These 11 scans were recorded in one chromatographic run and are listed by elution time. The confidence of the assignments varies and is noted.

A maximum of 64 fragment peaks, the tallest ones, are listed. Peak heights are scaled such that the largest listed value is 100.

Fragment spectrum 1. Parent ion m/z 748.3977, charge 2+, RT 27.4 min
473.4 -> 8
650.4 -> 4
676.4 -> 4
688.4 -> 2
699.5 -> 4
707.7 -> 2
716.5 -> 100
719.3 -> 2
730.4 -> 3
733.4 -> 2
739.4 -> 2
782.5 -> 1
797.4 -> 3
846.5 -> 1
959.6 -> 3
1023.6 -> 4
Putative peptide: (+229.16)-YQEM(+15.99)PEPK(+229.16) (fairly high, 90%)
Theoretical neutral mass: 1494.7794 Da; From protein: Protein FAN (NSMAF, Q92636)
Assigned peaks: 473.4 y2, 699.5 y4, 1023.6 b6, 650.4 b3, 797.4 b4

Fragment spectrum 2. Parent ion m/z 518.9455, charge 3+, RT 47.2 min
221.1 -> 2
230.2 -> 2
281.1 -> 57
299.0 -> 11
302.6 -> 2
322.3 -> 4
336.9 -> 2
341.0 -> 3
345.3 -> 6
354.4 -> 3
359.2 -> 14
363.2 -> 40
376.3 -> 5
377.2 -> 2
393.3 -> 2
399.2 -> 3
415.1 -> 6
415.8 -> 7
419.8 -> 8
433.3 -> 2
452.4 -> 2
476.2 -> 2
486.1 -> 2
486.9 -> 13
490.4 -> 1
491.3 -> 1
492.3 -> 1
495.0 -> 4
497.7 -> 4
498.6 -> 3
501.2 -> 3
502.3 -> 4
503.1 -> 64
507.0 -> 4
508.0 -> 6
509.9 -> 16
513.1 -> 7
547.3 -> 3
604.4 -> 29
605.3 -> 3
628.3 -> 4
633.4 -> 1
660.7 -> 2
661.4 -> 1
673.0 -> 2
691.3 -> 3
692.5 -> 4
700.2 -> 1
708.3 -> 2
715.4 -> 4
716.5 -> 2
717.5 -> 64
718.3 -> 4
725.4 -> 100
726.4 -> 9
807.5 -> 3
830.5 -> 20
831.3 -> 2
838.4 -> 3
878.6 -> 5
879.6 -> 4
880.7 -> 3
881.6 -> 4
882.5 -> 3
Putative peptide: (+229.16)-YPNILPNDHSR (high, 99%)
Theoretical neutral mass: 1553.8153 Da; From protein: Receptor-type tyrosine-protein phosphatase epsilon (PTPRE, P23469)
Assigned peaks: 725.4 y6, 717.5 b4, 363.2 y6^2+, 604.4 b3, 830.5 b5, 359.2 b4^2+, 726.4 y6 isotope, 419.8 y7^2+, 415.8 b5^2+, 628.3 y5, 718.3 b4 isotope, 399.2 y3, 605.3 b3 isotope, 838.4 y7, 393.3 b1, 831.3 b5 isotope, 490.4 b2

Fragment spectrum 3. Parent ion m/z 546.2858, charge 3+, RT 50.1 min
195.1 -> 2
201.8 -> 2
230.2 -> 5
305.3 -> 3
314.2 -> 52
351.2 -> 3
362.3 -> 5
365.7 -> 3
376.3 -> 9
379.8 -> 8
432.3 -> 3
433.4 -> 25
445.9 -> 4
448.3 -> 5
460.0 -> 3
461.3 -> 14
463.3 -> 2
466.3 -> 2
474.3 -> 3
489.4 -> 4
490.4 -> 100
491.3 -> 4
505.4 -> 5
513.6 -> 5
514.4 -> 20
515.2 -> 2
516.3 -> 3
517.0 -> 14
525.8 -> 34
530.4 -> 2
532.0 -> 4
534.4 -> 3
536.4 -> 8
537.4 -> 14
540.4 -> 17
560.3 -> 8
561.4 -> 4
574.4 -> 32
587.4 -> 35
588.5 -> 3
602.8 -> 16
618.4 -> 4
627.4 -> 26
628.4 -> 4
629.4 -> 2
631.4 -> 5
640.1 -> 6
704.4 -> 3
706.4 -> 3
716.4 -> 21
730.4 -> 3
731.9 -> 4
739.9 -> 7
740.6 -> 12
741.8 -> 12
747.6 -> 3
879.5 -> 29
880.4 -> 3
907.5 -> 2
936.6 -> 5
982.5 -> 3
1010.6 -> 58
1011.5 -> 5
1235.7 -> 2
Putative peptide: (+229.16)-ELDEYMHGGK(+229.16) (high, 99%)
Theoretical neutral mass: 1635.8332 Da; From protein: Phosphorylated adapter RNA export protein (PHAX, Q9H814)
Assigned peaks: 490.4 y3, 1010.6 b6, 314.2 y4^2+, 587.4 b3, 525.8 y7^2+, 574.4 b7^2+, 879.5 b5, 627.4 y4, 433.4 y2, 716.4 b4, 540.4 p-H2O^3+, 602.8 b8^2+, 461.3 y6^2+, 517.0 y7-H2O^2+, 376.3 y1, 379.8 y5^2+, 1011.5 b6 isotope, 491.3 y3 isotope, 628.4 y4 isotope, 880.4 b5 isotope, 588.5 b3 isotope

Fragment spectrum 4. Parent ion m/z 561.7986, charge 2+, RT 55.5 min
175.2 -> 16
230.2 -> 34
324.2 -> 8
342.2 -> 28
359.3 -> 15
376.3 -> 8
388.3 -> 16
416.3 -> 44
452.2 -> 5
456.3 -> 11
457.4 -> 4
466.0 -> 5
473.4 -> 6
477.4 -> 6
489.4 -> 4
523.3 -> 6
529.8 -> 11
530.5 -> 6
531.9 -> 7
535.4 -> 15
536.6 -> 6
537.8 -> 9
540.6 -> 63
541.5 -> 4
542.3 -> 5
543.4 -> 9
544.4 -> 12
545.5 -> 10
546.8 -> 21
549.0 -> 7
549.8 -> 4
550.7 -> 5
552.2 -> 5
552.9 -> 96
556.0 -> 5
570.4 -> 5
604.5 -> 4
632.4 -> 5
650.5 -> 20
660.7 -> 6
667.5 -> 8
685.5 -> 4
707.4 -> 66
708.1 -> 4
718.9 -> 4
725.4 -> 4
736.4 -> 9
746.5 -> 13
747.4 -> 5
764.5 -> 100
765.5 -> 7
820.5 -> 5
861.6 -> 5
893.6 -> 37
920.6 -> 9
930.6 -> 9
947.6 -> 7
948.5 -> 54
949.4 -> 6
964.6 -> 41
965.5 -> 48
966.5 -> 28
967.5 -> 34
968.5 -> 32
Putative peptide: (+229.16)-WFSNPSR (fairly high, 90%)
Theoretical neutral mass: 1121.5821 Da; From protein: Eukaryotic translation initiation factor 4E transporter (EIF4ENIF1, Q9NRA8)
Assigned peaks: 764.5 b4, 552.9 p-H2O^2+, 707.4 y6, 948.5 b6, 416.3 b1, 342.2 y3-NH3, 650.5 b3, 388.3 a1, 175.2 y1, 359.3 y3, 535.4 a2, 746.5 b4-H2O, 456.3 y4-NH3, 736.4 a4, 930.6 b6-H2O, 920.6 a6, 765.5 b4 isotope, 473.4 y4, 949.4 b6 isotope, 632.4 b3-H2O, 861.6 b5, 542.3 y5-H2O, 457.4 y4-NH3 isotope

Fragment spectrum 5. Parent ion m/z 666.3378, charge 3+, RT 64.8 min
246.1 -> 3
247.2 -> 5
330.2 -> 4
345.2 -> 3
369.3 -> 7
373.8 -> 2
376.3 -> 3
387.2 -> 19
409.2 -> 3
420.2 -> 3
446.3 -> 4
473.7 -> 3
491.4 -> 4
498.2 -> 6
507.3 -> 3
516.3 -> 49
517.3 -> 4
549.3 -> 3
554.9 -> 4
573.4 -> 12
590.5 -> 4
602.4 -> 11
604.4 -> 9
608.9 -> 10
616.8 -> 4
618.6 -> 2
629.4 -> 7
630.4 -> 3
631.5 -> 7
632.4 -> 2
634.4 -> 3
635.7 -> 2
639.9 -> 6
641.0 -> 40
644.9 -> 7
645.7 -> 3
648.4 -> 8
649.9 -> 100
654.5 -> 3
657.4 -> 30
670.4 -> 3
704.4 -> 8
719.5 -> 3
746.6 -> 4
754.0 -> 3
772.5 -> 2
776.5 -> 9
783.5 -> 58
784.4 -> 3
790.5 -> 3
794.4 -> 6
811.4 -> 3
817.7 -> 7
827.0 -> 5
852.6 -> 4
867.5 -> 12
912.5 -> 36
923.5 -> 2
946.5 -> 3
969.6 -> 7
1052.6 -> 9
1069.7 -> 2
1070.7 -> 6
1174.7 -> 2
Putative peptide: (+229.16)-SPNFAAEQEYNATVAR (high, 99%)
Theoretical neutral mass: 1995.9853 Da; From protein: Lysine-specific demethylase 4C (KDM4C, Q9H3R0)
Assigned peaks: 783.5 y14-H2O^2+, 657.4 b4-H2O, 867.5 b14-H2O^2+, 602.4 b9^2+, 776.5 b12^2+ or y7-H2O, 631.5 y6, 794.4 y7, 746.6 b5, 446.3 y4, 246.1 y2, 946.5 b7, 923.5 y8, 632.4 y6 isotope

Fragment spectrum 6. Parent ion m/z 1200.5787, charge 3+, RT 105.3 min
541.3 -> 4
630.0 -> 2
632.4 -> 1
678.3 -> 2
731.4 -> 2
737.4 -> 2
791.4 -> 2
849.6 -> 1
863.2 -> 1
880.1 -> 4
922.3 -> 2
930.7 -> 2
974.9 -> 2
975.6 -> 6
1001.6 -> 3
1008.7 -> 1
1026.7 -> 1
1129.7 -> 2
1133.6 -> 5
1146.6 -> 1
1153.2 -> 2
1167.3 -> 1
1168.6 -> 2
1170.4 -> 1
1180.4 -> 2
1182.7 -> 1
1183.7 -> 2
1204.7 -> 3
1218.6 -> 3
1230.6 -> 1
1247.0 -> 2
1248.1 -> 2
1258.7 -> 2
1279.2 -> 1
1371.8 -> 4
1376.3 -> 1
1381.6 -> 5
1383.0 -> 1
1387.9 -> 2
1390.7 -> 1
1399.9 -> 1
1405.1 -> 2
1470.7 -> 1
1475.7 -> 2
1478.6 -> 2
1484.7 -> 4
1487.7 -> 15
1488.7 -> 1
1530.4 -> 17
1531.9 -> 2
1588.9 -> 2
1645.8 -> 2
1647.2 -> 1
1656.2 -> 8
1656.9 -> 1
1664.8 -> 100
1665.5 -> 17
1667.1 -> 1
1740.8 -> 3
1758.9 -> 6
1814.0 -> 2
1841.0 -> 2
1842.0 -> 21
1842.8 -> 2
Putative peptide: (+229.16)-SLSDVAQAQELC(+57.02)GGPVPGEAPNGQGC(+57.02)LHPGDPR (high, 99%)
Theoretical neutral mass: 3598.7096 Da; From protein: PAS domain-containing serine/threonine-protein kinase (PASK, Q96RG2)
Assigned peaks: 1664.8 b31^2+, 1842.0 b16, 1530.4 b28^2+, 1656.2 b31-H2O^2+ or b31-NH3^2+, 1758.9 y17, 880.1 y17^2+, 1371.8 b11, 1484.7 y29^2+, 541.3 y5, 1001.6 b8, 1740.8 y17-H2O, 930.7 b7, 1258.7 b10, 1645.8 b14, 1841.0 y18-NH3, 1531.9 b12, 1842.8 b16 isotope, 1129.7 b9

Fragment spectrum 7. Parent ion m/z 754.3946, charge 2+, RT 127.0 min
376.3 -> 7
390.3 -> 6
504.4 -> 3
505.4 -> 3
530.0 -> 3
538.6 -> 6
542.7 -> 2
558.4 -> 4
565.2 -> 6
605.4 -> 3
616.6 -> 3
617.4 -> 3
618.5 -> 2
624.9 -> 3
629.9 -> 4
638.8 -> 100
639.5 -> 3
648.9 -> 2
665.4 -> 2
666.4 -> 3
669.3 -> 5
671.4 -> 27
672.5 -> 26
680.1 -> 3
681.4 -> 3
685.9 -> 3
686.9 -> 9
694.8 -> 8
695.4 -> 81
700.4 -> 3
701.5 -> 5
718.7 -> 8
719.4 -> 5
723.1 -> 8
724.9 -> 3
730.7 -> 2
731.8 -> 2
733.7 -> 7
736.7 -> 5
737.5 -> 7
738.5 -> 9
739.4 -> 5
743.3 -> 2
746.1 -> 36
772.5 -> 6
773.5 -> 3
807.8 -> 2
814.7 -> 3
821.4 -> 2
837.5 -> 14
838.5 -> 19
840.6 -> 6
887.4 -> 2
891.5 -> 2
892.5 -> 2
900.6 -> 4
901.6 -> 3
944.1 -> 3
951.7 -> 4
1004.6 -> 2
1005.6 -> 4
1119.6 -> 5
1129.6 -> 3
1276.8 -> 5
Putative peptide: (+229.16)-C(+57.02)PAITQNNFLT (high, 98%)
Theoretical neutral mass: 1506.7704 Da; From protein: Nuclear envelope integral membrane protein 1 (NEMP1, O14524)
Assigned peaks: 671.4 b4, 837.5 y7, 390.3 b1, 772.5 b5, 900.6 b6, 558.4 b3, 773.5 b5 isotope, 1004.6 y9-NH3

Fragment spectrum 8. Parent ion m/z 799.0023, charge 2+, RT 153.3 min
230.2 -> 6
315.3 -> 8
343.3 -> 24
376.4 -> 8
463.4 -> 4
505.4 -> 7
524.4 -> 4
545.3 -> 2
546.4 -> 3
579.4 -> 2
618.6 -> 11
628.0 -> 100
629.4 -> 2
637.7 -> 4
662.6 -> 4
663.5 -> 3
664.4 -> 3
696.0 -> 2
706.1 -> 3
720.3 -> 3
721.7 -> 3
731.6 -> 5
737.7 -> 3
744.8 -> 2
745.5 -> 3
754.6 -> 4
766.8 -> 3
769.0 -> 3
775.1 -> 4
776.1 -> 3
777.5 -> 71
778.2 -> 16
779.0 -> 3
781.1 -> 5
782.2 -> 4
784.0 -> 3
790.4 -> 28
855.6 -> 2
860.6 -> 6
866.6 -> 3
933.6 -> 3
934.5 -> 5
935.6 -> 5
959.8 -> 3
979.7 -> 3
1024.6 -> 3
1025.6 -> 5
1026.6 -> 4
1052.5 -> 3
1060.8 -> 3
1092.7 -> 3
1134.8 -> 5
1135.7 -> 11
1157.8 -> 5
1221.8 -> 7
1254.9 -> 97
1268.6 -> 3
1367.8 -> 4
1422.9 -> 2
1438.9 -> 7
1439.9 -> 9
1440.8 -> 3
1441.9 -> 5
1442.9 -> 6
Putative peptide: (+229.16)-LPPTVEIIEK(+229.16) (high, 99%)
Theoretical neutral mass: 1595.9904 Da; From protein: Spindle and centriole-associated protein 1 (SPICE1, Q8N0Z3)
Assigned peaks: 628.0 y9^2+, 1254.9 y9, 343.3 b1, 618.6 y3, 376.4 y1, 315.3 a1, 505.4 y2, 1221.8 b9, 860.6 y5, 731.6 y4, 1157.8 y8, 959.8 y6, 1092.7 b8, 866.6 b6, 737.7 b5, 979.7 b7, 1060.8 y7, 579.4 y8^2+

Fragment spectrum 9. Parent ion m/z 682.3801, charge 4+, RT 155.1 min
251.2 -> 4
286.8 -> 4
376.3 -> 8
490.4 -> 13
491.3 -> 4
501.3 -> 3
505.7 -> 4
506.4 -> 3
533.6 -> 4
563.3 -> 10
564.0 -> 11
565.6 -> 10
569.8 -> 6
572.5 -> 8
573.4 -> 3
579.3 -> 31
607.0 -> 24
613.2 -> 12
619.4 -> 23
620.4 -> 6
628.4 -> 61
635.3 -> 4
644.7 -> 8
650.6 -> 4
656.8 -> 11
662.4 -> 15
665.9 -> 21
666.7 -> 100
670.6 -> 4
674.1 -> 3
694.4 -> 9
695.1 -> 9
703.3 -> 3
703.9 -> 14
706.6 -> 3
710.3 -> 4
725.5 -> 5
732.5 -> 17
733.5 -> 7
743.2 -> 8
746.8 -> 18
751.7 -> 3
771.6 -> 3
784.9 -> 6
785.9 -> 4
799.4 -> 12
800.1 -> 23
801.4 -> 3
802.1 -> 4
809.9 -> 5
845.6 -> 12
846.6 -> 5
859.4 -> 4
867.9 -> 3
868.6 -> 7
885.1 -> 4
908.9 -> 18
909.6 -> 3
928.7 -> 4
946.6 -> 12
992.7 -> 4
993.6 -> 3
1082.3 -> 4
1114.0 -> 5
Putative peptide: (+229.16)-RDPVALEDVYPIHM(+15.99)ILENK(+229.16) (high, 99%)
Theoretical neutral mass: 2725.4879 Da; From protein: General transcription factor 3C polypeptide 1 (GTF3C1, Q12789)
Assigned peaks: 628.4 b14^3+, 579.3 b13^3+, 619.4 y3, 665.9 b15^3+, 746.8 b17^3+, 732.5 y4, 490.4 y2, 845.6 y5, 799.4 b12^2+, 613.2 b9^2+, 563.3 b8^2+, 565.6 y7^2+, 694.4 b10^2+, 376.3 y1, 733.5 y4 isotope, 620.4 y3 isotope, 846.6 y5 isotope, 491.3 y2 isotope, 670.6 y9^2+, 501.3 b2

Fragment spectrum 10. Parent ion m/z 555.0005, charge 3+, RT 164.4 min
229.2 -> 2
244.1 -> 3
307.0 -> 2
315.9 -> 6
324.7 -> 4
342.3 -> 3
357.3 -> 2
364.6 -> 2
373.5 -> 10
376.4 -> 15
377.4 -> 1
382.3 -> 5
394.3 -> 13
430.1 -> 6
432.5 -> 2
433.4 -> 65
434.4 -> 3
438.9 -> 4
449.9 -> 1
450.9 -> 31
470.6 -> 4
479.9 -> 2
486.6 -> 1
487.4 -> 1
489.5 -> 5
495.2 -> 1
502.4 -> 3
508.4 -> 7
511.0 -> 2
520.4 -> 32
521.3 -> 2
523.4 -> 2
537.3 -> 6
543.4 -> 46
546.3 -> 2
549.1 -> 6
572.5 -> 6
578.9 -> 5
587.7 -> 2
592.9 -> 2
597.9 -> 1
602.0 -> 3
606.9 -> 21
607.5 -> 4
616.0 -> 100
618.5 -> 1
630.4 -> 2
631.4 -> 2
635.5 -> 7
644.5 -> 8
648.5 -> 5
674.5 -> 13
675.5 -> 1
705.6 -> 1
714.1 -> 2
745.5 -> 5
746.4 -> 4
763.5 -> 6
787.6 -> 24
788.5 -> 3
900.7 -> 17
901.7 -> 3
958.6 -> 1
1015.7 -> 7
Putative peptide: (+229.16)-VTLMLLDQSGK(+229.16) (high, 99%)
Theoretical neutral mass: 1661.9792 Da; From protein: TNF receptor-associated factor 5 (TRAF5, O00463)
Assigned peaks: 616.0 b9^2+, 433.4 y2, 543.4 b3, 520.4 y3, 450.9 b6^2+, 787.6 b5, 606.9 b9-H2O^2+, 900.7 b6, 376.4 y1, 394.3 b5^2+, 674.5 b4, 373.5 y5-H2O^2+, 644.5 b10^2+, 1015.7 b7, 508.4 b7^2+, 763.5 y5, 572.5 b8^2+, 648.5 y4, 382.3 y5^2+, 745.5 y5-H2O, 438.9 y6^2+, 324.7 y4^2+, 788.5 b5 isotope, 434.4 y2 isotope, 502.4 y3-H2O, 901.7 b6 isotope, 630.4 y4-H2O, 521.3 y3 isotope, 675.5 b4 isotope, 377.4 y1 isotope

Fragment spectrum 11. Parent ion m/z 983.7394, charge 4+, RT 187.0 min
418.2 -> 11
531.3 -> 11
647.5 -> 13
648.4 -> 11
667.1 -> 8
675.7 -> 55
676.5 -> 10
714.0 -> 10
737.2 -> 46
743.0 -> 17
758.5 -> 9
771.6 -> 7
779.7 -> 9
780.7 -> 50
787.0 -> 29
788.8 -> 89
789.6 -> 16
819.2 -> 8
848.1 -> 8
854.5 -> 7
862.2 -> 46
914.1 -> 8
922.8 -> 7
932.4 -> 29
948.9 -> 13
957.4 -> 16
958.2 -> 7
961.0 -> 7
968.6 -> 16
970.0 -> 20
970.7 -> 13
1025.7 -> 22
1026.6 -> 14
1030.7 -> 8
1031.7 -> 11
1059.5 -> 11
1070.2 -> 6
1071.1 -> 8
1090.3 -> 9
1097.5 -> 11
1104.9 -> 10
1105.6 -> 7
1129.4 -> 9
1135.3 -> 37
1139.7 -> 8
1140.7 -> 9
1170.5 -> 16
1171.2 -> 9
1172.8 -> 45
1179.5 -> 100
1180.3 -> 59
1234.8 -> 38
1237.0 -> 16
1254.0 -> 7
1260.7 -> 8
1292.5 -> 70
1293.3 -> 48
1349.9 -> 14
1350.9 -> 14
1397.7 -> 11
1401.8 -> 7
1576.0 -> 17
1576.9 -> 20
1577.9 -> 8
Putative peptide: (+229.16)-MTEQHFPHPIQSFSPESM(+15.99)PEPLNGPINILGEGR (medium, 65%) or (+229.16)-M(+15.99)TEQHFPHPIQSFSPESMPEPLNGPINILGEGR (very low, 25%)
From protein: Phosphoribosylformylglycinamidine synthase (PFAS, O15067)
Assigned peaks under the best match: 1179.5 y22^2+ or b18^2+, 788.8 b11^2+ or y15^2+, 1292.5 b20^2+, 675.7 y13^2+, 862.2 y16^2+, 1025.7 y10, 970.0 y18^2+ or b23^3+, 1576.0 y15 or b11, 968.6 y9, 1349.9 y13, 1026.6 y10 isotope, 1350.9 y13 isotope, 531.3 y5, 418.2 y4, 758.5 y7, 819.2 b19^3+, 1139.7 y11, 1105.6 b17^2+, 961.0 y18-H2O^2+, 854.5 y8-NH3

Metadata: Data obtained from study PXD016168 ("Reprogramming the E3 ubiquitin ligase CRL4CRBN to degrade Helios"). The sample was sourced from Homo sapiens. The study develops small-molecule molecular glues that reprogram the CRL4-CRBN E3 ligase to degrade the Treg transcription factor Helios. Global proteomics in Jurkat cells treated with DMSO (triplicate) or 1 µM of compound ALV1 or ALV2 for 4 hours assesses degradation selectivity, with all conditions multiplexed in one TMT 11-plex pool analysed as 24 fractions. Experimental condition: run type: fraction series; strain: Jurkat; material: cells; health: T-cell acute lymphoblastic leukemia cell line; time: 4 hours; tmt channels: vehicle (DMSO) x3, ALV1 1 µM, ALV2 1 µM; fraction: 17. enzyme=trypsin. The spectra come from Orbitrap Fusion Lumos, and fragmentation was by CID. MS2 resolution: low (0.5 m/z tolerance).